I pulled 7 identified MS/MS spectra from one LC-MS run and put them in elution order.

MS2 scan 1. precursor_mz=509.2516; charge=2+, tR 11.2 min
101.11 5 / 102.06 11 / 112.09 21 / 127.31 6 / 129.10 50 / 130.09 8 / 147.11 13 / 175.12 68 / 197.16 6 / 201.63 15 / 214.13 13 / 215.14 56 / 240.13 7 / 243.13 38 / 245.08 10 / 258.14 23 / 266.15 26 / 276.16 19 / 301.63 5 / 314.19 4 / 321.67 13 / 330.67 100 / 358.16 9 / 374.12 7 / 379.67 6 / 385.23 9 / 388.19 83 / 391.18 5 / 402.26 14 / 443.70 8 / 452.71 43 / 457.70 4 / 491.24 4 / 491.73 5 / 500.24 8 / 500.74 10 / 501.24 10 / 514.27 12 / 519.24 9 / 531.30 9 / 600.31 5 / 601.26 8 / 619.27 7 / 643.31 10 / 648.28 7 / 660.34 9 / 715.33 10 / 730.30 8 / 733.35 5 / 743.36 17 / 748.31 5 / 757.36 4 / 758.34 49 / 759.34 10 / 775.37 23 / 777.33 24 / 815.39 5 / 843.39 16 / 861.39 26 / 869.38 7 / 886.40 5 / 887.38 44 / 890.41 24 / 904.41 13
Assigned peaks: 175.12 -> y1 +R | 402.26 -> y3 +AR | 531.30 -> y4 +E | 266.15 -> y4++ | 660.34 -> y5 +E | 330.67 -> y5++ | 775.37 -> y6 +D | 388.19 -> y6++ | 904.41 -> y7 +E | 452.71 -> y7++ | 243.13 -> b2 +IE | 358.16 -> b3 +D | 843.39 -> b7 | 314.19 -> y2-NH3 | 385.23 -> y3-NH3 | 514.27 -> y4-NH3 | 643.31 -> y5-NH3 | 321.67 -> y5-H2O++ | 757.36 -> y6-H2O | 758.34 -> y6-NH3 | 379.67 -> y6-NH3++ | 886.40 -> y7-H2O | 887.38 -> y7-NH3 | 443.70 -> y7-H2O++ | 215.14 -> a2 | 815.39 -> a7 | 500.24 -> prec-H2O++ | 500.74 -> prec-NH3++ | 245.08 -> int. ED | 374.12 -> int. EDE | 102.06 -> imm(E) | 112.09 -> imm(R-NH3) | 501.24 -> prec-NH3++ 13C
Sequences that fit:
1. IEDEEARR, 99%
Molecular formula: C40H68N14O17
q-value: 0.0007
Neutral mass: 1016.489 Da

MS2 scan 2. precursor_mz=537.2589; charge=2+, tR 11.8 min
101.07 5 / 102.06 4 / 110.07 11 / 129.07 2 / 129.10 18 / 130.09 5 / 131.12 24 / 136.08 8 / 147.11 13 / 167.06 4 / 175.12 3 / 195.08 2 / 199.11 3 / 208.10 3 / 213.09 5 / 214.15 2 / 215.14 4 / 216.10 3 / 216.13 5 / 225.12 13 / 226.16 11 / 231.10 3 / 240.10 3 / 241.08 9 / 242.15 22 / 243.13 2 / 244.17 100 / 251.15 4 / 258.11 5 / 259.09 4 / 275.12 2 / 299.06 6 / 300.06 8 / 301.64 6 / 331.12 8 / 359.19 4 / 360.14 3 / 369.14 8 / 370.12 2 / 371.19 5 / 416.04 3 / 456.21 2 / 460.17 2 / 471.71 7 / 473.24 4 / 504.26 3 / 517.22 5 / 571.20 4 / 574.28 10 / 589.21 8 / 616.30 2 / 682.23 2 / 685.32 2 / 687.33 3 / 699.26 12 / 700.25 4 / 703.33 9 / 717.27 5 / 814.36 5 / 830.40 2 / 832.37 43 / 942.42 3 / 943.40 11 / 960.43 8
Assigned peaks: 147.11 -> y1 +K | 244.17 -> y2 +P | 359.19 -> y3 +D | 473.24 -> y4 +N | 574.28 -> y5 +T | 703.33 -> y6 +E | 832.37 -> y7 +E | 960.43 -> y8 +Q | 242.15 -> b2 +IQ | 371.19 -> b3 +E | 129.10 -> y1-H2O | 130.09 -> y1-NH3 | 226.16 -> y2-H2O | 456.21 -> y4-NH3 | 685.32 -> y6-H2O | 814.36 -> y7-H2O | 942.42 -> y8-H2O | 943.40 -> y8-NH3 | 471.71 -> y8-H2O++ | 225.12 -> b2-NH3 | 214.15 -> a2 | 213.09 -> int. DP | 216.10 -> int. TN | 231.10 -> int. ET | 240.10 -> int. QE-H2O | 241.08 -> int. EE-H2O | 258.11 -> int. QE | 259.09 -> int. EE | 331.12 -> int. TND | 360.14 -> int. EET | 460.17 -> int. ETND | 101.07 -> imm(Q) | 102.06 -> imm(E)
Sequences that fit:
1. IQEETNDPK, 99%
Molecular formula: C44H72N12O19
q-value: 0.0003
Neutral mass: 1072.503 Da

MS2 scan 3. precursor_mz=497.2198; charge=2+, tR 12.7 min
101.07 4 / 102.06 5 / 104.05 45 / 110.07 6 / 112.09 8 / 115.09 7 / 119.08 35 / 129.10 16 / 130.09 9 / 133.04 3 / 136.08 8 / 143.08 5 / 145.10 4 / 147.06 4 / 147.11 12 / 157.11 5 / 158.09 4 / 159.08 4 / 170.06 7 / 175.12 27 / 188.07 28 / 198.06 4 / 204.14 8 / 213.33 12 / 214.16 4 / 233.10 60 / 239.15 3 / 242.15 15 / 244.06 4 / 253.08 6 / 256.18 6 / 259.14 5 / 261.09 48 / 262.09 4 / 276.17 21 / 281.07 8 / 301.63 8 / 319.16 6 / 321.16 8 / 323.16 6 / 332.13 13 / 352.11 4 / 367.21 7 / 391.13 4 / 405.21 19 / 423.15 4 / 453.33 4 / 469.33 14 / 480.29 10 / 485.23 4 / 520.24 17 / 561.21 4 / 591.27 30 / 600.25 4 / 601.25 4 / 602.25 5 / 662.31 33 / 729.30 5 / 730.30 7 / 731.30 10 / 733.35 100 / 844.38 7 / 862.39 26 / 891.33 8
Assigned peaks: 175.12 -> y1 +R | 276.17 -> y2 +T | 405.21 -> y3 +E | 520.24 -> y4 +D | 591.27 -> y5 +A | 662.31 -> y6 +A | 733.35 -> y7 +A | 862.39 -> y8 +E | 261.09 -> b2 +ME | 332.13 -> b3 +A | 157.11 -> y1-H2O | 158.09 -> y1-NH3 | 259.14 -> y2-NH3 | 844.38 -> y8-H2O | 233.10 -> a2 | 115.09 -> int. AA-CO | 143.08 -> int. AA | 102.06 -> imm(E) | 104.05 -> imm(M) | 112.09 -> imm(R-NH3)
Sequences that fit:
1. MEAAADETR, 99%
Molecular formula: C38H64N12O17S
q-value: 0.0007
Neutral mass: 992.425 Da

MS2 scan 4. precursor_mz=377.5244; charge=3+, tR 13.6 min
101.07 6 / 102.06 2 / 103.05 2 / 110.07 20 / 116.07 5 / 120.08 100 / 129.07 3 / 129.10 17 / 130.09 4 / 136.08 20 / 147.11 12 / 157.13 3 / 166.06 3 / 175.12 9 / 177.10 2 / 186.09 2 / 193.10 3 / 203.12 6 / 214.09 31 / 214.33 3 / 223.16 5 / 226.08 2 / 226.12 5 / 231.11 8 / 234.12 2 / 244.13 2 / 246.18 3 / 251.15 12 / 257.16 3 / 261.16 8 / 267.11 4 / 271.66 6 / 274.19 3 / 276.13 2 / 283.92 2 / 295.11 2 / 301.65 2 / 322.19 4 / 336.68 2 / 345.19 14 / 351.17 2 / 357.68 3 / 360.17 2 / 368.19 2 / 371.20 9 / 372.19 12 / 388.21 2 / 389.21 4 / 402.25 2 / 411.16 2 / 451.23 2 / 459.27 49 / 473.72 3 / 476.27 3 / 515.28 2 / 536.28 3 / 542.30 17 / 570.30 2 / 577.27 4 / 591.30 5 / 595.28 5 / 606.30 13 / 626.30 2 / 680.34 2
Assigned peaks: 147.11 -> y1 +K | 261.16 -> y2 +N | 389.21 -> y3 +Q | 536.28 -> y4 +F | 680.34 -> y6 +SG | 473.72 -> y8++ +HE | 322.19 -> b3 +ALH | 451.23 -> b4 +E | 226.12 -> b4++ | 595.28 -> b6 +SG | 129.10 -> y1-H2O | 130.09 -> y1-NH3 | 244.13 -> y2-NH3 | 371.20 -> y3-H2O | 372.19 -> y3-NH3 | 577.27 -> b6-H2O | 157.13 -> a2 | 411.16 -> int. HESG | 101.07 -> imm(Q) | 102.06 -> imm(E) | 110.07 -> imm(H) | 120.08 -> imm(F)
Sequences that fit:
1. ALHESGFQNK, 99%
Molecular formula: C49H75N15O16
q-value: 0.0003
Neutral mass: 1129.551 Da

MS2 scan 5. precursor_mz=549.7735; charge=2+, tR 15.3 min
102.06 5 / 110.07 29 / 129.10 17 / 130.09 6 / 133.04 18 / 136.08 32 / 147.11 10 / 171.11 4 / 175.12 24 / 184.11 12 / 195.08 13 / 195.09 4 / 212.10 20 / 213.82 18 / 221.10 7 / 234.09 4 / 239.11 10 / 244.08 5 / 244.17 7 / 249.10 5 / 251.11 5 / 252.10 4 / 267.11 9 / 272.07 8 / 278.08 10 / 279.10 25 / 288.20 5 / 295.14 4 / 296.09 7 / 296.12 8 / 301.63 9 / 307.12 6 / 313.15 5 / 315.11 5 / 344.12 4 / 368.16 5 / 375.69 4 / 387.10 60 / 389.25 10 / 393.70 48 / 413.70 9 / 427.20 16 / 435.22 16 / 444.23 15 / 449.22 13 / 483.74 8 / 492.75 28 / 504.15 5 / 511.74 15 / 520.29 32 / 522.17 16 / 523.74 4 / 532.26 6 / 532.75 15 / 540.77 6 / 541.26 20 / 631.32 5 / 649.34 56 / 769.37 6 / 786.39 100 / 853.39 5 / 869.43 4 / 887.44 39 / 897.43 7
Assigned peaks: 175.12 -> y1 +R | 288.20 -> y2 +L | 389.25 -> y3 +T | 520.29 -> y4 +M | 649.34 -> y5 +E | 786.39 -> y6 +H | 393.70 -> y6++ | 887.44 -> y7 +T | 444.23 -> y7++ | 492.75 -> y8++ +P | 212.10 -> b2 +NP | 313.15 -> b3 +T | 631.32 -> y5-H2O | 769.37 -> y6-NH3 | 869.43 -> y7-H2O | 435.22 -> y7-H2O++ | 483.74 -> y8-H2O++ | 195.08 -> b2-NH3 | 295.14 -> b3-H2O | 296.12 -> b3-NH3 | 184.11 -> a2 | 540.77 -> prec-H2O++ | 541.26 -> prec-NH3++ | 221.10 -> int. TH-H2O | 239.11 -> int. TH | 249.10 -> int. HE-H2O | 267.11 -> int. HE | 368.16 -> int. THE | 102.06 -> imm(E) | 110.07 -> imm(H)
Sequences that fit:
1. NPTHEMTLR, 99%
Molecular formula: C45H75N15O15S
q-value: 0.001
Neutral mass: 1097.532 Da

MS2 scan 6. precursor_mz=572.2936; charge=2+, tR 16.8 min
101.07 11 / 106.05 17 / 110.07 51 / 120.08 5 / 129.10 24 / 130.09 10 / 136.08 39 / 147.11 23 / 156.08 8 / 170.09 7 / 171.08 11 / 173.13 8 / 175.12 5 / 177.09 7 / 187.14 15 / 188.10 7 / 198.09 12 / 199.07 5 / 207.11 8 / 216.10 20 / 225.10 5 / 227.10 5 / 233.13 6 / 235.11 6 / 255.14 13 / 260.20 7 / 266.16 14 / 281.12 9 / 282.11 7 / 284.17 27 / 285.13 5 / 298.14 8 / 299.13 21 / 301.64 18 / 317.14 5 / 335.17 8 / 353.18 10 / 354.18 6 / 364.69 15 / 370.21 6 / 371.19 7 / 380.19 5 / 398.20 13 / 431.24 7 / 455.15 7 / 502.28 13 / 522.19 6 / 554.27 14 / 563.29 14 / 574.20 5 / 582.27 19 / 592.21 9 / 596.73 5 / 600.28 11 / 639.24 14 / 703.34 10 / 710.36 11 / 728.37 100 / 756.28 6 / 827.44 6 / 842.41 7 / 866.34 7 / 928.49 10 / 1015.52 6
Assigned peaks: 147.11 -> y1 +K | 284.17 -> y2 +H | 431.24 -> y3 +F | 502.28 -> y4 +A | 728.37 -> y6 +PE | 364.69 -> y6++ | 827.44 -> y7 +V | 928.49 -> y8 +T | 1015.52 -> y9 +S | 216.10 -> b2 +QS | 317.14 -> b3 +T | 129.10 -> y1-H2O | 130.09 -> y1-NH3 | 266.16 -> y2-H2O | 710.36 -> y6-H2O | 198.09 -> b2-H2O | 199.07 -> b2-NH3 | 299.13 -> b3-H2O | 398.20 -> b4-H2O | 842.41 -> b8-H2O | 101.07 -> a1 | 188.10 -> a2 | 563.29 -> prec-H2O++ | 227.10 -> int. PE | 285.13 -> int. FH | 298.14 -> int. PEA | 582.27 -> int. PEAFH | 110.07 -> imm(H) | 120.08 -> imm(F)
Sequences that fit:
1. QSTVPEAFHK, 99%
Molecular formula: C51H78N14O16
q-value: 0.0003
Neutral mass: 1142.573 Da

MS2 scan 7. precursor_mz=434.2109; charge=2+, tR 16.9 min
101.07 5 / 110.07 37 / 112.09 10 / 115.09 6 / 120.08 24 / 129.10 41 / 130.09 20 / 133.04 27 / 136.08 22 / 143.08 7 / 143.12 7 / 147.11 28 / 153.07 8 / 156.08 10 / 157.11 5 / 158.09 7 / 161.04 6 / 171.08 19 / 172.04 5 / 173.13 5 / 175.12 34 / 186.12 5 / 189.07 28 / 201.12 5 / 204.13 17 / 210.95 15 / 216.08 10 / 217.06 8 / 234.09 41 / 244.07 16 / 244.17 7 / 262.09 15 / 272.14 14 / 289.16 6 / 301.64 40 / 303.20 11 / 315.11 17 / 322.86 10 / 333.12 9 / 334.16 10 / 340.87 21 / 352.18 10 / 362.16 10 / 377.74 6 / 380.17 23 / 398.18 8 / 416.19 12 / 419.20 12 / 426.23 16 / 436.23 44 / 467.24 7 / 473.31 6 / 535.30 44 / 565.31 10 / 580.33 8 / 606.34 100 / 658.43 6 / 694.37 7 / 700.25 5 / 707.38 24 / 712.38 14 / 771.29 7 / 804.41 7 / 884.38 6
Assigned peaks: 175.12 -> y1 +R | 289.16 -> y2 +N | 436.23 -> y3 +F | 535.30 -> y4 +V | 606.34 -> y5 +A | 707.38 -> y6 +T | 262.09 -> b2 +C[+57.0215]T | 333.12 -> b3 +A | 157.11 -> y1-H2O | 158.09 -> y1-NH3 | 272.14 -> y2-NH3 | 419.20 -> y3-NH3 | 244.07 -> b2-H2O | 315.11 -> b3-H2O | 133.04 -> a1 | 234.09 -> a2 | 112.09 -> imm(R-NH3) | 120.08 -> imm(F)
Sequences that fit:
1. C[+57.0215]TAVFNR, 99%
Molecular formula: C36H58N12O11S
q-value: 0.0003
Neutral mass: 866.407 Da

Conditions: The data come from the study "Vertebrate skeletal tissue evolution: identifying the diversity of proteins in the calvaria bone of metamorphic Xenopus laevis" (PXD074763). In terms of species, the sample is from Xenopus laevis. Experimental condition: material: calvaria bone (frontoparietal); time: stage NF60 (metamorphic tadpole). Proteins were cut into peptides with trypsin. The spectra come from Q Exactive HF-X, and fragmentation was by HCD.